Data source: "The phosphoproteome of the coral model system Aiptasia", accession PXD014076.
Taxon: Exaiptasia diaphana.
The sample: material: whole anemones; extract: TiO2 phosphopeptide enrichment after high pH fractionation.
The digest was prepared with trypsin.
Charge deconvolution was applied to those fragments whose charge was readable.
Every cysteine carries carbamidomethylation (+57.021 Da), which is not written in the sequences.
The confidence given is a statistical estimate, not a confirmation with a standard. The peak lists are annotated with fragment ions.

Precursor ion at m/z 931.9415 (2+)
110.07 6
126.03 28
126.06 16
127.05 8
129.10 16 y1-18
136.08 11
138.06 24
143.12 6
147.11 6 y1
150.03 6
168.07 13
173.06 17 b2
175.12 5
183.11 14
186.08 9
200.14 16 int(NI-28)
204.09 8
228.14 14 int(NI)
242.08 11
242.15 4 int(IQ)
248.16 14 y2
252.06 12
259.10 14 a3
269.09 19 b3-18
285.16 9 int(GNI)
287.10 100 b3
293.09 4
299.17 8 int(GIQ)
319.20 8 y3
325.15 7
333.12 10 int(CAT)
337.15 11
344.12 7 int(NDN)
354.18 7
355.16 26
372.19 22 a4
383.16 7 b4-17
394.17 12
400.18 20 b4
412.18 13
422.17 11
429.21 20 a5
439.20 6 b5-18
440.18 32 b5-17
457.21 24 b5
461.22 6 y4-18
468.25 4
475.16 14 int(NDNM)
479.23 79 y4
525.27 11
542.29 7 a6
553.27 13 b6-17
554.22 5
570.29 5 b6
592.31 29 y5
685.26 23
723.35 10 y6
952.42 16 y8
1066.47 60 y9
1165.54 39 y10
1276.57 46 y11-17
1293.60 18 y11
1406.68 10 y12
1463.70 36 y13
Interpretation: N[+0.9840]GNIGIQVNDNMICATK
Confidence: 75%
Could also be: NGN[+0.9840]IGIQVNDNMICATK, probability 10%
The fragments leave the site open.
Neutral mass: 1861.868 Da